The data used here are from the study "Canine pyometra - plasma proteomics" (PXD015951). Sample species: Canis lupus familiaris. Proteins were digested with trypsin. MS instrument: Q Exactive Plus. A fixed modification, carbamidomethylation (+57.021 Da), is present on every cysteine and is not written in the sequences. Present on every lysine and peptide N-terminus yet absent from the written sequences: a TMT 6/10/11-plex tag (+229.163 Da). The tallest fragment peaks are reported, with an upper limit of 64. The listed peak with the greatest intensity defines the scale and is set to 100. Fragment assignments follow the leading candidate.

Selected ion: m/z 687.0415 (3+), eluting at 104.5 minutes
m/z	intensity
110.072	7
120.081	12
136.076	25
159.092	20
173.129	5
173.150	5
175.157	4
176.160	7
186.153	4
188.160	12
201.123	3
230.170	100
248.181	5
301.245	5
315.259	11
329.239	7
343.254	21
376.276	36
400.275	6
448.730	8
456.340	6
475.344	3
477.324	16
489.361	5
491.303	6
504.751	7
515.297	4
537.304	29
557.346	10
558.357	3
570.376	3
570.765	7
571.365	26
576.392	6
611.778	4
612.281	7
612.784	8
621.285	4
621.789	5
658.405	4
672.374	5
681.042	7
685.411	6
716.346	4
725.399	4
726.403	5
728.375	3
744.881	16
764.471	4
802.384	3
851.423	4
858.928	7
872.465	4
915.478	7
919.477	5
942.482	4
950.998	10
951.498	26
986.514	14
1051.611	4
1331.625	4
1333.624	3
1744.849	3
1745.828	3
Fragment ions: 376.28 y1 | 477.32 y2 | 576.39 y3 | 764.47 y5 | 1051.61 y8 | 744.88 y11(2+) | 802.38 y12(2+) | 858.93 y13(2+) | 343.25 b1 | 456.34 b2 | 571.37 b3 | 685.41 b4 | 315.26 a1 | 681.04 prec-18(3+) | 159.09 imm W | 230.17 whole tag
Peptide call: LLDNWDSLSSTVTK, carrying a sodium ion in place of a proton (+21.982 Da) at an undetermined site, very likely, 90%
Source protein: Apolipoprotein A-I (APOA1, P02648)
Protein's organism: Canis lupus
Precursor neutral mass: 2058.103 Da